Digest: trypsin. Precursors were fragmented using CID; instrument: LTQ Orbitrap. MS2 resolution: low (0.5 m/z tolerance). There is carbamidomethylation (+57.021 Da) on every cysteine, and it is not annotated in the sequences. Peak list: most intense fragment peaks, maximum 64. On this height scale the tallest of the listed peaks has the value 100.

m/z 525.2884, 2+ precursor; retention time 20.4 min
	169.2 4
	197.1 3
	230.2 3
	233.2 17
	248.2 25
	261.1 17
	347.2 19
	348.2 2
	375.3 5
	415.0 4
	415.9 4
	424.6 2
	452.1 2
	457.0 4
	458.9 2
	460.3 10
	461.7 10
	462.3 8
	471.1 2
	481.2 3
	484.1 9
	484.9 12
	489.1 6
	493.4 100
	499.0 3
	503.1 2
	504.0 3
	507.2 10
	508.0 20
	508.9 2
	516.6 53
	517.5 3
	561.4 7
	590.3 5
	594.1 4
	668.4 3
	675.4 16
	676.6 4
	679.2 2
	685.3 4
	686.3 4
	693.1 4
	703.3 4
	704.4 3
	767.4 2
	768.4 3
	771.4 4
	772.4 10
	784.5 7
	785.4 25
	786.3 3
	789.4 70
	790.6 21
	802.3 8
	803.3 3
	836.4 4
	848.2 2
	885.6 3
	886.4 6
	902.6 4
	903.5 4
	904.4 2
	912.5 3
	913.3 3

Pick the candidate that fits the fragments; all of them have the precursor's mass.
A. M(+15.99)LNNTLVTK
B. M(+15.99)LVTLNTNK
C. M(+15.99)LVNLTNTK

M(+15.99)LNNTLVTK, option A. Count of matched b and y ions: 16 for A, 6 for B and 7 for C.

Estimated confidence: very strong
Annotated peaks: y2-H2O (230.2), a2 (233.2), y2 (248.2), b2 (261.1), y3 (347.2), b3 (375.3), y4 (460.3), b4 (489.1), precursor-H2O²⁺ (516.6), y5 (561.4), b5 (590.3), y6 (675.4), y6+i (676.6), b6-H2O (685.3), b6-NH3 (686.3), b6 (703.3), y7-H2O (771.4), y7-NH3 (772.4), b7-H2O (784.5), b7-NH3 (785.4), b7-NH3+i (786.3), y7 (789.4), y7+i (790.6), b7 (802.3), b7+i (803.3), b8-NH3 (886.4), b8 (903.5), b8+i (904.4)